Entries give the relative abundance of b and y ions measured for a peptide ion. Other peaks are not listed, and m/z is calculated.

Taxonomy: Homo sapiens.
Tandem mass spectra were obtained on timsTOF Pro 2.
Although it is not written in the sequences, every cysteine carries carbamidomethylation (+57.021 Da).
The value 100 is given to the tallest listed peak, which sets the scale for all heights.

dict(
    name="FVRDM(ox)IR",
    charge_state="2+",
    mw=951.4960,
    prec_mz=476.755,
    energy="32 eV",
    peak_mz=[247.144,403.245,435.238,518.272,550.265,706.366,778.392],
    rel_int=[39.1,35.4,100.0,33.3,27.9,21.2,10.6],
    assignment=["b2","b3","y3","b4","y4","y5","b6"]
)

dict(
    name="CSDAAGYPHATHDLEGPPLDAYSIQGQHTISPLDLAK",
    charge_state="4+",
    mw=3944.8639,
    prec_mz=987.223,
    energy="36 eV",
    peak_mz=[331.234,363.097,434.134,505.171,656.398,725.256,743.430,748.815,813.336,841.847,890.373,957.562,1084.073,1132.600,1222.679,1225.632,1268.511,1607.875],
    rel_int=[22.8,61.0,46.3,61.8,30.1,9.8,56.1,53.7,9.8,100.0,65.0,34.2,17.9,9.8,32.5,25.2,36.6,39.8],
    assignment=["y3","b3","b4","b5","y6","b7","y7","b14++","b15++","b16++","b17++","y9","y20++","y21++","y11","y23++","b12","y15"]
)

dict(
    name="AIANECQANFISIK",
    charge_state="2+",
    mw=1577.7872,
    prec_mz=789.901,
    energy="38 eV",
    peak_mz=[256.166,260.197,347.229,370.208,460.313,499.251,607.381,659.282,721.424,787.340,792.461,858.377,920.520,972.420,1080.551,1119.489,1209.593,1232.573,1319.605,1323.636,1394.673],
    rel_int=[19.5,41.5,86.7,28.6,79.2,56.8,25.3,25.7,34.9,27.8,100.0,13.3,18.3,8.3,86.7,21.6,27.8,22.4,3.7,8.3,23.2],
    assignment=["b3","y2","y3","b4","y4","b5","y5","b6","y6","b7","y7","b8","y8","b9","y9","b10","y10","b11","b12","y11","y12"]
)

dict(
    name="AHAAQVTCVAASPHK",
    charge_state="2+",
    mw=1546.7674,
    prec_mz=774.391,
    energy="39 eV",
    peak_mz=[280.140,351.178,381.224,468.257,479.236,539.294,578.305,610.331,679.352,709.399,839.383,869.430,938.451,970.477,1009.488,1069.546,1080.526,1197.604,1268.642,1339.679],
    rel_int=[55.8,16.4,26.2,26.8,12.0,24.6,5.5,41.0,36.1,25.1,18.6,39.4,20.2,15.8,100.0,34.4,28.4,14.8,39.4,16.4],
    assignment=["b3","b4","y3","y4","b5","y5","b6","y6","b7","y7","b8","y8","b9","y9","b10","y10","b11","y11","y12","y13"]
)

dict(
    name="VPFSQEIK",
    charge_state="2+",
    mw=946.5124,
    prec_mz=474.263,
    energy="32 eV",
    peak_mz=[344.197,389.239,517.298,604.330,751.398,848.451],
    rel_int=[100.0,70.8,64.1,78.7,57.3,61.8],
    assignment=["b3","y3","y4","y5","y6","y7"]
)

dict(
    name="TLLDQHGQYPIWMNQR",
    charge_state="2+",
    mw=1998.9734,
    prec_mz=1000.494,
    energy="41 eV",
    peak_mz=[548.261,708.367,734.340,847.424,893.448,944.477,1107.540,1266.648,1429.679],
    rel_int=[88.7,46.8,32.3,38.7,17.7,100.0,64.5,43.6,77.4],
    assignment=["y4","b6","y5","y6","b8","y7","y8","b11","y11"]
)

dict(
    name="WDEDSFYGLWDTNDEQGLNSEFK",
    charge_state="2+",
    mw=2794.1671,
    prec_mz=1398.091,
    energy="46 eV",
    peak_mz=[510.256,546.183,633.215,794.404,922.463,943.347],
    rel_int=[69.4,100.0,76.4,80.6,34.7,26.4],
    assignment=["y4","b4","b5","y7","y8","b7"]
)

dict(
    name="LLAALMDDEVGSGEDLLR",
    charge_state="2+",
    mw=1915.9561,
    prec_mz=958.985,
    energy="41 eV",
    peak_mz=[298.213,482.334,613.374,702.378,728.401,789.410,843.428,846.432,945.500,972.471,1435.637],
    rel_int=[100.0,33.8,80.5,71.4,64.9,33.8,41.6,59.7,54.5,84.4,45.5],
    assignment=["b3","b5","b6","y6","b7","y7","b8","y8","y9","b9","y13"]
)

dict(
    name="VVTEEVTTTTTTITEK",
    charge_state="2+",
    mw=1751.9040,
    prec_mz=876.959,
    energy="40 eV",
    peak_mz=[300.192,377.203,429.234,490.287,558.277,591.335,657.345,692.383,758.393,793.430,859.441,894.478,995.526,1096.573,1195.642,1324.684,1453.727],
    rel_int=[24.5,69.4,73.5,61.2,54.1,82.7,57.1,43.9,20.4,50.0,95.9,100.0,59.2,66.3,55.1,49.0,50.0],
    assignment=["b3","y3","b4","y4","b5","y5","b6","y6","b7","y7","b8","y8","y9","y10","y11","y12","y13"]
)

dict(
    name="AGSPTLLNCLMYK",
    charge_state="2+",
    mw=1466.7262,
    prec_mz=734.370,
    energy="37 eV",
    peak_mz=[310.176,414.198,527.282,554.301,640.366,714.331,754.409,828.374,914.440,941.458,1027.524,1054.542,1155.590,1252.643,1396.696],
    rel_int=[38.7,15.3,56.4,100.0,46.0,43.6,20.2,33.1,37.9,68.6,24.2,37.9,44.4,14.5,31.4],
    assignment=["y2","b5","b6","y4","b7","y5","b8","y6","b9","y7","b10","y8","y9","y10","y12"]
)

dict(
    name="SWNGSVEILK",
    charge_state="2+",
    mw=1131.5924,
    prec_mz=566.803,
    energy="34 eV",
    peak_mz=[260.197,274.119,373.281,502.324,601.392,688.424,745.445,859.488],
    rel_int=[100.0,55.6,56.5,59.6,68.7,67.7,37.4,51.5],
    assignment=["y2","b2","y3","y4","y5","y6","y7","y8"]
)

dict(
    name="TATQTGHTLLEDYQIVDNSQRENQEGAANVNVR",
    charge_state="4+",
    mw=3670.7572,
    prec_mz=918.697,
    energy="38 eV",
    peak_mz=[388.230,465.244,487.299,503.246,577.296,601.342,634.810,650.816,672.379,697.326,716.341,728.866,743.416,780.370,798.374,800.437,836.912,886.447,893.433,911.458,929.480,950.946,1000.481,1000.982,1024.542,1057.023,1057.538,1121.052,1153.585,1268.612,1372.150,1431.675,1437.703],
    rel_int=[26.8,43.7,25.1,21.3,52.4,34.4,41.5,42.6,24.0,21.3,45.9,43.7,10.9,100.0,24.0,27.9,63.9,57.9,34.4,34.4,23.5,73.8,32.3,70.5,30.6,37.7,45.9,31.7,39.4,59.0,29.0,13.1,37.7],
    assignment=["y3","y9++","y4","b5","b11++","y5","b12++","y12++","y6","b7","b13++","y13++","y7","b14++","b8","y8","b15++","b16++","y16++","b9","y9","y17++","y18++","b18++","b10","y19++","y10","y20++","b11","b12","b24++","b13","y25++"]
)